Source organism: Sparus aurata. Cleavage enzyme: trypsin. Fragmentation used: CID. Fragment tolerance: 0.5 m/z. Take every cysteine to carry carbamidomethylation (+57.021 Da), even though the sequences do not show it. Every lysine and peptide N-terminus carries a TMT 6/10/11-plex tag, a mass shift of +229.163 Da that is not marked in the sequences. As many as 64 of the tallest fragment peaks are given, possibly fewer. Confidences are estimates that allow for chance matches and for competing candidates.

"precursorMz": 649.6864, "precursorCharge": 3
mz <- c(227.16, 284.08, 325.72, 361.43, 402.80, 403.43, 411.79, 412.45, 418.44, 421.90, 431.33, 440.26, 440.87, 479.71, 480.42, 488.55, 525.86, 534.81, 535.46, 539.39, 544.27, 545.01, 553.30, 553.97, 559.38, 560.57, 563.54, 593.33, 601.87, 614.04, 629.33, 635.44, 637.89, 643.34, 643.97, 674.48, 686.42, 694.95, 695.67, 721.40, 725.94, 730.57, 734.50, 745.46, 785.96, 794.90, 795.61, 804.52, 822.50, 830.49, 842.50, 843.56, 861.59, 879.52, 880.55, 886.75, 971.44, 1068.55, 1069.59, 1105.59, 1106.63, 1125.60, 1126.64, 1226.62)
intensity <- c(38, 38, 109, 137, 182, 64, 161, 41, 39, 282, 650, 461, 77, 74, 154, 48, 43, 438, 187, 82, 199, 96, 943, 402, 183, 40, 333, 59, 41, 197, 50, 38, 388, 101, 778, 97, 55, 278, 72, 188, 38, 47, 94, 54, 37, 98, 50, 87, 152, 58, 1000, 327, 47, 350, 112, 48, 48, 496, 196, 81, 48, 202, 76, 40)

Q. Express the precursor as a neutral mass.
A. (m/z − 1.00728) × 3 = 1946.037 Da.

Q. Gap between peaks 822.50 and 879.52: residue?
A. Observed difference: 57.02. Matching residue: glycine (G). Residue mass: 57.02.

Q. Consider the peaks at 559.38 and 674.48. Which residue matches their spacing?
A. For a gap of 115.10, the match is aspartate (D), with residue mass 115.03.

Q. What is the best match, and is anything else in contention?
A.
  LHLGATGPEPADAEALR 99%

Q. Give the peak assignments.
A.
* 325.72 = b4^2+
* 361.43 = b5^2+
* 411.79 = b6^2+
* 421.90 = y8^2+
* 440.26 = b7^2+
* 480.42 = b2
* 525.86 = y10-H2O^2+
* 534.81 = y10^2+
* 544.27 = b9-H2O^2+
* 553.30 = b9^2+
* 559.38 = y5
* 560.57 = y5 13C
* 563.54 = y11^2+
* 601.87 = b10^2+
* 614.04 = y12^2+
* 643.97 = precursor-H2O^3+
* 674.48 = y6
* 694.95 = b12^2+
* 721.40 = b5 or b13-H2O^2+
* 730.57 = b13^2+
* 734.50 = y15^2+
* 745.46 = y7
* 785.96 = b14-H2O^2+
* 794.90 = b14^2+
* 804.52 = b6-H2O
* 822.50 = b6
* 830.49 = b15^2+
* 842.50 = y8
* 843.56 = y8 13C
* 861.59 = b7-H2O
* 879.52 = b7
* 880.55 = b7 13C
* 971.44 = y9
* 1068.55 = y10
* 1069.59 = y10 13C
* 1105.59 = b9
* 1106.63 = b9 13C
* 1125.60 = y11
* 1126.64 = y11 13C
* 1226.62 = y12

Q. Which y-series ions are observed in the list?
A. y5, y6, y7, y8, y9, y10, y11, y12 and y15.

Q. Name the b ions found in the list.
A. b2, b4, b5, b6, b7, b9, b10, b12, b13, b14 and b15.

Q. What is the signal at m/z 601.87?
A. The ion b10^2+ accounts for m/z 601.87: the first 10 residues (LHLGATGPEP), charge 2+.